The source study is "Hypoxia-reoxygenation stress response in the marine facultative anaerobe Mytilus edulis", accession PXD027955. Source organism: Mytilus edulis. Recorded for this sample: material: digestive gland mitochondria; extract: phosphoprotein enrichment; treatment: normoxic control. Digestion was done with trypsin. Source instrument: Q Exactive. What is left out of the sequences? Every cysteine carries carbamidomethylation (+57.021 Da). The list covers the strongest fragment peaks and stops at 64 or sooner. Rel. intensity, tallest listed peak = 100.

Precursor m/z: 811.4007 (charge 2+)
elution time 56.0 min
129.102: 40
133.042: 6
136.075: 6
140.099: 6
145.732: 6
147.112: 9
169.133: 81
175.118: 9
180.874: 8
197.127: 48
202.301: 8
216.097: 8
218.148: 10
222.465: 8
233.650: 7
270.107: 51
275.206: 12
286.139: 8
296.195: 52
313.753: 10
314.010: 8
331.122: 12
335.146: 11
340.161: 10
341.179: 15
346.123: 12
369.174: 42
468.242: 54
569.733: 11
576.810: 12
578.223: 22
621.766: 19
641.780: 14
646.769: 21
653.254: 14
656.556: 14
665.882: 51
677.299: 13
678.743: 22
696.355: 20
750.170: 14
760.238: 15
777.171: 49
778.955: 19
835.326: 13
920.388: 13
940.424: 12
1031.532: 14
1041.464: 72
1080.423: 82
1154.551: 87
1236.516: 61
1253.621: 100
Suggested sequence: GDPVVITEDEEYKK
Assignment confidence: 0.99
Mods: none
Calculated mass: 1620.7883 Da
Precursor error: -0.9 ppm
Bond coverage: 8 of 13
Protein match: acetyl-CoA C-acetyltransferase (MEDL_23607, A0A8S3RLH2)
Position in protein: 229-242
Precursor neutral mass: 1620.787 Da
What each peak is:
129.102,y1-H2O
136.075,Y immonium
147.112,y1
270.107,b3
275.206,y2
296.195,int PVV
341.179,a4
346.123,int TED
369.174,b4
468.242,b5
696.355,y5
940.424,y7
1041.464,y8
1154.551,y9
1253.621,y10